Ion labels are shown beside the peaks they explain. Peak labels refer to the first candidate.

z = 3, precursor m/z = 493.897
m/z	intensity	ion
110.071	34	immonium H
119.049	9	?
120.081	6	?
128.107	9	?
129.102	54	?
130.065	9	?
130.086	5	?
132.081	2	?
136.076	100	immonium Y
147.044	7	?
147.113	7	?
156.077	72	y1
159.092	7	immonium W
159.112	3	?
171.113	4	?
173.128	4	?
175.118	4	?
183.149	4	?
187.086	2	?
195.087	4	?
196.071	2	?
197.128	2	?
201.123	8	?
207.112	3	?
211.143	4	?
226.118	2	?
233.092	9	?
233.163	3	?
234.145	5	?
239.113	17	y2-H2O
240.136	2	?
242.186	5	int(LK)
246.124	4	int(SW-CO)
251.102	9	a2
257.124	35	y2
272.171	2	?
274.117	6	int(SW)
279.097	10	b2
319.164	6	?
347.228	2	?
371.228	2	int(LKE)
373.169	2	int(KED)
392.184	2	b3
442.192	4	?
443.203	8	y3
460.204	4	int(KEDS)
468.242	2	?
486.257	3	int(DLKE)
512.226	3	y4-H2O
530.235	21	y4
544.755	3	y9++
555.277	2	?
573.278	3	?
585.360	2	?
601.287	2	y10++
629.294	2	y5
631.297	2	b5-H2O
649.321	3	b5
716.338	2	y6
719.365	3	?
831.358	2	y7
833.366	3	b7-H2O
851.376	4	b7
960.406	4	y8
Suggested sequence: YDLKEDSVSWTH [secure, 99%]
PTMs: none
Chemical formula: C66H94N16O23
Theoretical neutral mass: 1478.6678 Da
Matched intensity: 65%
Protein match: Histone-lysine N-methyltransferase, H3 lysine-79 specific (DOT1, Q04089)
Location: 534-545
Organism: Saccharomyces cerevisiae
Neutral mass: 1478.669 Da

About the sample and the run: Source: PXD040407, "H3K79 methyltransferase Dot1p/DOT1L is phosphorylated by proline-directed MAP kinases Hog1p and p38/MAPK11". The sample analysed here came from Saccharomyces cerevisiae. The study maps sites on the H3K79 methyltransferase Dot1p that are phosphorylated by the MAP kinase Hog1p, using in vitro kinase assays with dead-kinase controls (Hog1p-K52R, Hog1p-D144A) to rule out co-purified kinases. This entry holds one run: Dot1p purified from a yeast hog1 slt2 double-knockout strain. Peptides analysed by nano-LC-MS/MS with HCD on an Orbitrap (Q Exactive). Sample details: material: purified Dot1p protein (gel band). Digestion protease: trypsin. Acquisition was done on Q Exactive HF.